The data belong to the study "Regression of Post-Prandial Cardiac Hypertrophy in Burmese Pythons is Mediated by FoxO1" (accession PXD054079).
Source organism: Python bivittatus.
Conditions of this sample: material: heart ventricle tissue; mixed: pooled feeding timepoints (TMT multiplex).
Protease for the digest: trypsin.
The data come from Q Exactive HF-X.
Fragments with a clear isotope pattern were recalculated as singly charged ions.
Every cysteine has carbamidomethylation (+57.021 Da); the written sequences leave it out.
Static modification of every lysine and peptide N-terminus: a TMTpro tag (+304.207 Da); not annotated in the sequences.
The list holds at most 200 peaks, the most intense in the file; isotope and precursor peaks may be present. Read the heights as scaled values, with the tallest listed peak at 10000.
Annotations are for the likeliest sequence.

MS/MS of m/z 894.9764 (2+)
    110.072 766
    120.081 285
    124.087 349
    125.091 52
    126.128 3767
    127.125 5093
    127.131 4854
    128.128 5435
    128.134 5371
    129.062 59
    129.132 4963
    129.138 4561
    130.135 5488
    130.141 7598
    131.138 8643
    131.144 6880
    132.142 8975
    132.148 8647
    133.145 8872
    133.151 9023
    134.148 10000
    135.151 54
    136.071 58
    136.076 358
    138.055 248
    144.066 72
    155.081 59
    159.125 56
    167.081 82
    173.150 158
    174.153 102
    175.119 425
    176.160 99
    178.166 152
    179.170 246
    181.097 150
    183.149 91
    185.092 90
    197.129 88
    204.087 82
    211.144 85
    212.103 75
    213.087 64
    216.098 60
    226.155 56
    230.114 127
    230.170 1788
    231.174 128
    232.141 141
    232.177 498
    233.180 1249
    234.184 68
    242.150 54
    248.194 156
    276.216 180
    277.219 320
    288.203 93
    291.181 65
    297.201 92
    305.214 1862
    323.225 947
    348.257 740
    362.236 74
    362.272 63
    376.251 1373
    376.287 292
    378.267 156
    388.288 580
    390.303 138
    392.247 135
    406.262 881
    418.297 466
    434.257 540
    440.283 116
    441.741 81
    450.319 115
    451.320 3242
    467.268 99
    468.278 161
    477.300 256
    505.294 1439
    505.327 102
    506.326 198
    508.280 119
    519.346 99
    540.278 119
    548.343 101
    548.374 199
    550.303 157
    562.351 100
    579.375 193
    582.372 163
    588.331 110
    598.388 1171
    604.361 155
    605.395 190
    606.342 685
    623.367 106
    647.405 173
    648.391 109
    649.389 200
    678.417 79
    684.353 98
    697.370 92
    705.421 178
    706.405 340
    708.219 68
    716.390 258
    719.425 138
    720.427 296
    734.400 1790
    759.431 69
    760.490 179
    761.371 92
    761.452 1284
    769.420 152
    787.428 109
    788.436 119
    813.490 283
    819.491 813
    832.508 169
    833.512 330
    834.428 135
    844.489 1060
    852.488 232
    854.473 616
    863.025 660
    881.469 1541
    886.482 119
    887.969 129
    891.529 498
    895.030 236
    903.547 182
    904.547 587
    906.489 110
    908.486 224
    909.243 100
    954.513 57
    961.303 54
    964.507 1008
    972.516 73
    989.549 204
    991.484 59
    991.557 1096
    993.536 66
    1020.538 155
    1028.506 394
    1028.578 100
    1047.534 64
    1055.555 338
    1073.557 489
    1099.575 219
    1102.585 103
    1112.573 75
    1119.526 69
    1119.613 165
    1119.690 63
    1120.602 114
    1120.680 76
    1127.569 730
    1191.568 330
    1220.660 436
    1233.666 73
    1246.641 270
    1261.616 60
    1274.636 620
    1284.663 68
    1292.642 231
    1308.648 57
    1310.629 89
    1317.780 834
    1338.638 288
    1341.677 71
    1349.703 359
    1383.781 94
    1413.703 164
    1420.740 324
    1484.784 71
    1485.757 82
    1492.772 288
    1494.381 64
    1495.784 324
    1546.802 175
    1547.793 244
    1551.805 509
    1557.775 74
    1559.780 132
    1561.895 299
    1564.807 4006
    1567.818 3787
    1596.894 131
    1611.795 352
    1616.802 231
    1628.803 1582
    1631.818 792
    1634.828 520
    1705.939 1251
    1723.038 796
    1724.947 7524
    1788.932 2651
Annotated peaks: 451.320 -> y1; 598.388 -> y2; 761.452 -> y3; 908.486 -> y4; 1055.555 -> y5; 1284.663 -> y7; 1413.703 -> y8; 376.251 -> b1; 505.294 -> b2; 606.342 -> b3; 734.400 -> b4; 881.469 -> b5; 1028.506 -> b6; 1191.568 -> b7; 1338.638 -> b8; 844.489 -> y4-CH4SO; 991.557 -> y5-CH4SO; 1119.613 -> y6-CH4SO; 1220.660 -> y7-CH4SO; 1349.703 -> y8-CH4SO; 588.331 -> b3-H2O; 716.390 -> b4-H2O; 964.507 -> b6-CH4SO; 1127.569 -> b7-CH4SO; 1274.636 -> b8-CH4SO; 348.257 -> a1; 477.300 -> a2; 706.405 -> a4; 120.081 -> F immonium; 136.076 -> Y immonium; 305.214 -> cleaved tag; 126.128 -> reporter ion; 127.125 -> reporter ion; 127.131 -> reporter ion; 128.128 -> reporter ion; 128.134 -> reporter ion; 129.132 -> reporter ion; 129.138 -> reporter ion; 130.135 -> reporter ion; 130.141 -> reporter ion; 131.138 -> reporter ion; 131.144 -> reporter ion; 132.142 -> reporter ion; 132.148 -> reporter ion; 133.145 -> reporter ion; 133.151 -> reporter ion; 134.148 -> reporter ion; 135.151 -> reporter ion
Candidate sequences: {"AETQFM[Oxidation]YFK": "high"}
Modifications: oxidation on M6; Elemental formula: C71[13C]14H127N13[15N]4O22S; Calculated monoisotopic mass: 1787.9413 Da; Precursor mass error: -1.7 ppm; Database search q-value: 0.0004; Source protein: Ubiquitin carboxyl-terminal hydrolase 47 (USP47, A0A9F2WHV4); Precursor neutral mass: 1787.938 Da